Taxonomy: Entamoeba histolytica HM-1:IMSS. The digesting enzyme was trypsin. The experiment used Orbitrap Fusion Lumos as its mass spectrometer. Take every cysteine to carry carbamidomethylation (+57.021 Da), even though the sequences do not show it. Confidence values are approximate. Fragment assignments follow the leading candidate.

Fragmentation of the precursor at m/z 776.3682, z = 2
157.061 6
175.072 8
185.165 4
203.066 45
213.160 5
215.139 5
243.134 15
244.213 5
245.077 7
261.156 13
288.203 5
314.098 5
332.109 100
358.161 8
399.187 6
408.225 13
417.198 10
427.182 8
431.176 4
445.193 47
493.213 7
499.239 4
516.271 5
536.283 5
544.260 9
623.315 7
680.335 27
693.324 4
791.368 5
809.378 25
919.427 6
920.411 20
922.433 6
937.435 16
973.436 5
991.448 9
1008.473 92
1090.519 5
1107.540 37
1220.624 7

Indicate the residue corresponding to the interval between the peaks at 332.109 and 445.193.
Spacing 113.084 -> leucine or isoleucine (L/I), residue mass 113.084.

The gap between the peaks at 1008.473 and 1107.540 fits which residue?
Difference 99.067, in line with valine (V) (residue mass 99.068).

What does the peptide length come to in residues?
Peptide length = 14 residues.

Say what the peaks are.
261.156 -> y2 +NK; 408.225 -> y3 +F; 536.283 -> y4 +Q; 623.315 -> y5 +S; 680.335 -> y6 +G; 809.378 -> y7 +E; 937.435 -> y8 +Q; 1008.473 -> y9 +A; 1107.540 -> y10 +V; 1220.624 -> y11 +L; 203.066 -> b2 +SD; 332.109 -> b3 +E; 445.193 -> b4 +L; 544.260 -> b5 +V; 791.368 -> y7-18; 919.427 -> y8-18; 920.411 -> y8-17; 991.448 -> y9-17; 1090.519 -> y10-17; 314.098 -> b3-18; 427.182 -> b4-18; 175.072 -> a2; 417.198 -> a4; 185.165 -> internal-LV-28; 213.160 -> internal-LV; 215.139 -> internal-EL-28; 243.134 -> internal-EL; 245.077 -> internal-DE; 358.161 -> internal-DEL

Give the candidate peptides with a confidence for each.
SDELVAQEGSQFNK (0.99)

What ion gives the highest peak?
The ion b3 gives the peak at m/z 332.109; it corresponds to the first 3 residues (SDE), charge 1+.

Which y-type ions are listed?
y2, y3, y4, y5, y6, y7, y8, y9, y10 and y11.

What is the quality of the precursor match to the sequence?
Taking 776.3679 as the calculated m/z, the error equals +0.4 ppm.

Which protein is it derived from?
Nucleosome assembly protein, putative (EHI_139460, C4M6X1), residues 87 to 100.